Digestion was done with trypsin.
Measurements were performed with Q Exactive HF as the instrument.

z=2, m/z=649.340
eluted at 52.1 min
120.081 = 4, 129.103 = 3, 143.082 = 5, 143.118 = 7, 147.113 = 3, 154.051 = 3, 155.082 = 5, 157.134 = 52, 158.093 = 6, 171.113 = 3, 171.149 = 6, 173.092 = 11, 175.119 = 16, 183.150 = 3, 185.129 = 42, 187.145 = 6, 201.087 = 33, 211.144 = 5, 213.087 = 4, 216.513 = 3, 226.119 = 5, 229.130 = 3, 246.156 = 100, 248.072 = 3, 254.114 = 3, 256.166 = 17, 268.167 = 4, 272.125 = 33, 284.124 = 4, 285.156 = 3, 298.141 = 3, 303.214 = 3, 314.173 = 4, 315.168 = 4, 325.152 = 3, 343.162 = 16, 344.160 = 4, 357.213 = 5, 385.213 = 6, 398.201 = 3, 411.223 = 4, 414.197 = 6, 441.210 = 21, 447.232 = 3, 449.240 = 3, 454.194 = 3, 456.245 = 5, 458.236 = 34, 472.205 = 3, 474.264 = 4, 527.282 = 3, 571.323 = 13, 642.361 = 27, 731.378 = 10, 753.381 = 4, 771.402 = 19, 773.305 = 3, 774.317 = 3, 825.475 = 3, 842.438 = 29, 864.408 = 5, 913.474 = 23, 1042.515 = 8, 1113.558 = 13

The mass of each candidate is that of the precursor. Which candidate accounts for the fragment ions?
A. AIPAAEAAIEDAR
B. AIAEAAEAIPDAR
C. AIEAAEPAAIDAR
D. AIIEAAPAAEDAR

Choice B, AIAEAAEAIPDAR. Tally of matched b and y ions: 4 for A, 15 for B, 11 for C and 4 for D.

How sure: 99%
Ion assignments:
- 143.082: AA internal
- 157.134: a2
- 158.093: y1-NH3
- 173.092: AE-CO internal
- 175.119: y1
- 183.150: IP-CO internal
- 185.129: b2
- 201.087: AE internal
- 211.144: IP internal
- 213.087: PD internal
- 229.130: y2-NH3
- 246.156: y2
- 254.114: AEA-H2O internal
- 256.166: b3
- 272.125: AEA internal
- 284.124: PDA internal
- 314.173: IAE internal
- 343.162: AEAA internal
- 344.160: y3-NH3
- 357.213: a4
- 385.213: b4
- 411.223: EAIP internal
- 441.210: y4-NH3
- 456.245: b5
- 458.236: y4
- 527.282: b6
- 571.323: y5
- 642.361: y6
- 771.402: y7
- 842.438: y8
- 913.474: y9
- 1042.515: y10
- 1113.558: y11